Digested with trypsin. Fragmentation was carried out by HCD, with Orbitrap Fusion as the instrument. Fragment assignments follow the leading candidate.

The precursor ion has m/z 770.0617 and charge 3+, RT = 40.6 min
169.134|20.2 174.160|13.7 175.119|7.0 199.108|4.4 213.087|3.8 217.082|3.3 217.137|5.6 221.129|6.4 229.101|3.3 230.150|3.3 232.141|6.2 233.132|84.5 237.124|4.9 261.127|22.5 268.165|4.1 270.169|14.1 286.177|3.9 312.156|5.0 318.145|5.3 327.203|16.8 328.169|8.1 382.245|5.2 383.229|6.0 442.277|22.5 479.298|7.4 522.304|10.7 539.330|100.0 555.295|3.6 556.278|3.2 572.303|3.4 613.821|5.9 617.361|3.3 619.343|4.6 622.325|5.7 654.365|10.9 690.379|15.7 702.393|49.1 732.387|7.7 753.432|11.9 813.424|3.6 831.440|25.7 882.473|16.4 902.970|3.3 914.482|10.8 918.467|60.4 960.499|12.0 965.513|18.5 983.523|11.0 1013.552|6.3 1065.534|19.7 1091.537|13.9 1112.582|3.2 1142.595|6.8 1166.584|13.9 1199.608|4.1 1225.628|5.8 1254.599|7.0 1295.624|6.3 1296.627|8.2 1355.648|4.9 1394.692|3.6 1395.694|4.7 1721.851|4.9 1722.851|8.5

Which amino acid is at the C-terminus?
Arginine, R.

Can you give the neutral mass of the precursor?
It comes to 2307.163 Da, via (m/z − 1.00728) × 3.

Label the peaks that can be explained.
y(1) +R at 175.119, y(2) +G at 232.141, y(4) +PL at 442.277, y(5) +P at 539.330, y(5)²⁺ at 270.169, y(6) +Y at 702.393, y(7) +Q[Deamidated] at 831.440, y(8) +S at 918.467, y(9) +F at 1065.534, y(10) +T at 1166.584, y(11) +E at 1295.624, y(12) +V at 1394.692, y(15) +PMV at 1721.851, b(2) +M[Oxidation]I at 261.127, b(8) at 914.482, b(9) +V at 1013.552, b(10) +E at 1142.595, b(11)²⁺ +T at 622.325, y(5)-NH3 at 522.304, b(11)-H2O at 1225.628, a(2) at 233.132, int PT at 199.108, int SQ[Deamidated] at 217.082, int PM at 229.101, int TK at 230.150, int PLG at 268.165, int PTK at 327.203, int PMV at 328.169, int PTKPM at 555.295, int PMVVE at 556.278, int PTKPMV at 654.365, y(11) M+1 at 1296.627, y(12) M+1 at 1395.694, y(15) M+1 at 1722.851

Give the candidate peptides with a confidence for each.
M[Oxidation]IPTKPMVVETFSQ[Deamidated]YPPLGR
Assignment confidence: 95%
Competing matches: none close

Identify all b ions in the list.
b2, b8, b9, b10 and b11.

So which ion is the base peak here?
m/z 539.330 corresponds to y(5), i.e. the last 5 residues (PPLGR), charge 1+.